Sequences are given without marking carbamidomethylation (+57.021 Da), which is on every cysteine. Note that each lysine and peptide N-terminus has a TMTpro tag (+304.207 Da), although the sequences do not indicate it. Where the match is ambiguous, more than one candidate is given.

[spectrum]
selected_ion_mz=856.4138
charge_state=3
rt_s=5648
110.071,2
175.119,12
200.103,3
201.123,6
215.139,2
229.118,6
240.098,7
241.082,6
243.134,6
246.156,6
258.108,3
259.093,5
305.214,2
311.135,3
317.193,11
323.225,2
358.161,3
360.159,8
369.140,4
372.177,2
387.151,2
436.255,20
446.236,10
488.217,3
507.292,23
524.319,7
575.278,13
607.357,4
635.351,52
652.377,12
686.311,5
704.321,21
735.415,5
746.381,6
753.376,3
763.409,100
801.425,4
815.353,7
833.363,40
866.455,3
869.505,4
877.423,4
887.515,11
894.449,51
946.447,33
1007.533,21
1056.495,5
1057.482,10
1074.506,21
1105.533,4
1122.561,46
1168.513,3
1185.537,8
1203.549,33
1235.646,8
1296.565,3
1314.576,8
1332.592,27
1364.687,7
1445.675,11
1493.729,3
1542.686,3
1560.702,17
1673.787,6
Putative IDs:
  MAQQMLDLEEQLEEEEAAR | 99%
Modifications: only the fixed ones
Chemical formula: C100[13C]7H176N26[15N]2O40S2
Precursor error: -0.8 ppm
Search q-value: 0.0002
Order not shown by the fragments: none
Peak identities:
175.119 → y1
246.156 → y2
317.193 → y3
446.236 → y4
575.278 → y5
704.321 → y6
833.363 → y7
946.447 → y8
1074.506 → y9
1203.549 → y10
1332.592 → y11
1445.675 → y12
1560.702 → y13
1673.787 → y14
436.255 → b1
507.292 → b2
635.351 → b3
763.409 → b4
894.449 → b5
1007.533 → b6
1122.561 → b7
1235.646 → b8
1364.687 → b9
1493.729 → b10
686.311 → y6-H2O
815.353 → y7-H2O
1056.495 → y9-H2O
1057.482 → y9-NH3
1185.537 → y10-H2O
1314.576 → y11-H2O
1542.686 → y13-H2O
746.381 → b4-NH3
877.423 → b5-NH3
1105.533 → b7-NH3
607.357 → a3
735.415 → a4
866.455 → a5
200.103 → int AQ
201.123 → int LD-CO
215.139 → int LE-CO
229.118 → int LD
240.098 → int EQ-H2O
241.082 → int EE-H2O
243.134 → int LE
258.108 → int EQ
259.093 → int EE
358.161 → int DLE
360.159 → int MLD
369.140 → int EEQ-H2O
372.177 → int LEE
387.151 → int EEQ
488.217 → int QMLD
305.214 → cleaved tag

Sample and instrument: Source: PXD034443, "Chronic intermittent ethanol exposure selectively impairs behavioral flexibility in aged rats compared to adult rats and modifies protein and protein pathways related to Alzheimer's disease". The biological source of the sample is Rattus norvegicus. The sample: material: hippocampus; time: aged (70 weeks old at start); tmt mix: ethanol gavage and water gavage rats; fraction: 10. Cleavage enzyme: trypsin. Instrument for these spectra: Q Exactive HF.